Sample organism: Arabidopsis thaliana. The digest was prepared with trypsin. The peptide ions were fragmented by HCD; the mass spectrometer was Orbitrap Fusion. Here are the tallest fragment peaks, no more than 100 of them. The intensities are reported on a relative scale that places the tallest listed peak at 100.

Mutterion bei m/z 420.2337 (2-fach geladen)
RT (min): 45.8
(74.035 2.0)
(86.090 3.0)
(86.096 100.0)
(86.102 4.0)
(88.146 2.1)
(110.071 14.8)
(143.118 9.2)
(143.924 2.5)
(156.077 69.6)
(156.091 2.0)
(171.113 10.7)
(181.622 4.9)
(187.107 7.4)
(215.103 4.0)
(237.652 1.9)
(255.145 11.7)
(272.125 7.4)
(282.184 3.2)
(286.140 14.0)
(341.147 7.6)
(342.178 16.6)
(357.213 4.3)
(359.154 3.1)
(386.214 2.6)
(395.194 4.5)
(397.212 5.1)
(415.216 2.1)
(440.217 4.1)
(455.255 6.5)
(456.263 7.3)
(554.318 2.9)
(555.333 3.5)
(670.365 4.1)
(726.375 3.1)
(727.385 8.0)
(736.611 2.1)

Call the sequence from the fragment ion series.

The precursor m/z of 420.2337 at charge 2+ translates to a neutral mass of 838.453 Da.

y series from the C-terminal end, starting value H2O + H+ (19.018):
y1 156.077: +137.059 = H
y2 255.145: +99.068 = V
y3 342.178: +87.033 = S
y4 455.255: +113.077 = L/I
y 726.375: +271.120 = possibly D + R (order not shown)
Last y -> MH+ (whole peptide): 113.09 = L/I

The b series goes from the N-terminus, and its starting value is a proton (1.007):
b2 171.113: +170.106 = possibly A + V, or G + L/I (order not shown)
b3 286.140: +115.027 = D

The complement of y 726.375 lies 57.02 from b 171.113: G
The complement of y 455.255 lies 99.07 from b 286.140: V

With a calculated mass of 838.455 Da, LGDVISVH is the matched peptide. Caveat: nothing in these steps tells L from I.

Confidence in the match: 0.99
Identified fragments:
m/z 86.096: Imm-L/I
m/z 110.071: Imm-H
m/z 143.118: a2+
m/z 156.077: y1+
m/z 171.113: b2+
m/z 187.107: int. SV
m/z 215.103: int. DV
m/z 255.145: y2+
m/z 272.125: int. GDV
m/z 286.140: b3+
m/z 342.178: y3+
m/z 415.216: int. DVIS
m/z 455.255: y4+
m/z 726.375: y7+